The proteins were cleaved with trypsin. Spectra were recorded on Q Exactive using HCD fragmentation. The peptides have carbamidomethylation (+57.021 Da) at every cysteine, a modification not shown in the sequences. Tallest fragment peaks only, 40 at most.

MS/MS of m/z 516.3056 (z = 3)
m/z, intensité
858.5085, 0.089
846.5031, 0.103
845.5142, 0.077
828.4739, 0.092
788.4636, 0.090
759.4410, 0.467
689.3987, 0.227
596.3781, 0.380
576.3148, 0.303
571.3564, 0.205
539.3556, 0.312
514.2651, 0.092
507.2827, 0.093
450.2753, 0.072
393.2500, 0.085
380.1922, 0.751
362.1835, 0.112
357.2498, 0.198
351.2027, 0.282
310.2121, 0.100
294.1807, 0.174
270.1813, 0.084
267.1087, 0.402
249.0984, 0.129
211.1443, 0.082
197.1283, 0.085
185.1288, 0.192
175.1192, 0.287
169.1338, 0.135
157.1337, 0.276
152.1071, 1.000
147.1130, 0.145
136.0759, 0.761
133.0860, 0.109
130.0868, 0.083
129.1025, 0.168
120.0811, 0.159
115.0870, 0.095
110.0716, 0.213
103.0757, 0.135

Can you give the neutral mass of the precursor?
1545.895 Da, where the mass equals 3 times (m/z − 1.00728).

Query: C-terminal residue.
Lysine, symbol K.

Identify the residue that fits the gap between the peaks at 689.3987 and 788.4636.
The interval measures 99.0649 and matches valine (V), residue mass 99.0684.

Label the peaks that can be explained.
110.0716 -> imm H, 129.1025 -> y1-H2O, 130.0868 -> y1-NH3, 136.0759 -> imm Y, 147.1130 -> y1, 169.1338 -> int(PV-CO), 197.1283 -> int(PV), 211.1443 -> int(IP), 249.0984 -> b2-H2O, 267.1087 -> b2, 270.1813 -> y4²⁺, 294.1807 -> int(PK(+68.03)), 310.2121 -> int(IPV), 351.2027 -> int(GPK(+68.03)), 362.1835 -> b3-H2O, 380.1922 -> b3, 393.2500 -> int(PK(+68.03)V), 514.2651 -> int(YGPK(+68.03)), 539.3556 -> y4, 576.3148 -> b5, 596.3781 -> y5, 689.3987 -> b6, 759.4410 -> y6, 788.4636 -> b7, 858.5085 -> y7

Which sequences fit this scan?
EHIPVLVYGPK(+68.03)VK 0.90